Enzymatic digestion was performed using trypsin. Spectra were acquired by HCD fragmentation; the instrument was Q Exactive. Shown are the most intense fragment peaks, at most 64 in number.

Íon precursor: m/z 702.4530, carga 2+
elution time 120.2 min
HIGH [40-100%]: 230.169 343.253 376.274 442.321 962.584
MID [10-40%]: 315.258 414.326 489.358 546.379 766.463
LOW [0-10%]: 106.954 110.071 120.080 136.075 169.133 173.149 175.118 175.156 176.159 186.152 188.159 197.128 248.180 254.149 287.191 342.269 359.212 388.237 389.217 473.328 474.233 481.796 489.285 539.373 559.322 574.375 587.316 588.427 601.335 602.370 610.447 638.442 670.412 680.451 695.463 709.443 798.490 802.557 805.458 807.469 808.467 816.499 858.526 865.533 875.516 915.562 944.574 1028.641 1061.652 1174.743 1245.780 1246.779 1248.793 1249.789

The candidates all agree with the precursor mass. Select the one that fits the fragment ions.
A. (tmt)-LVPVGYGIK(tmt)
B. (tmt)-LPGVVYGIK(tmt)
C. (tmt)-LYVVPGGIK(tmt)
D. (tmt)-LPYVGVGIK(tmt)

A fits best. b and y ion matches: 15 for A, 10 for B, 8 for C and 8 for D.

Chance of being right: 99%
Ions assigned:
b1: 343.253
whole tag: 230.169
b2: 442.321
y7: 962.584
y1: 376.274
a1: 315.258
y5: 766.463
y3: 546.379
a2: 414.326
y2: 489.358
int(VP-28): 169.133
y8: 1061.652
y4: 709.443
y6: 865.533
int(VP): 197.128
int(PVG): 254.149
b4: 638.442
imm. Y: 136.075
b5: 695.463
int(PVGYG): 474.233
int(PVGYGI): 587.316
a4: 610.447
y7^2: 481.796
b6: 858.526
b3: 539.373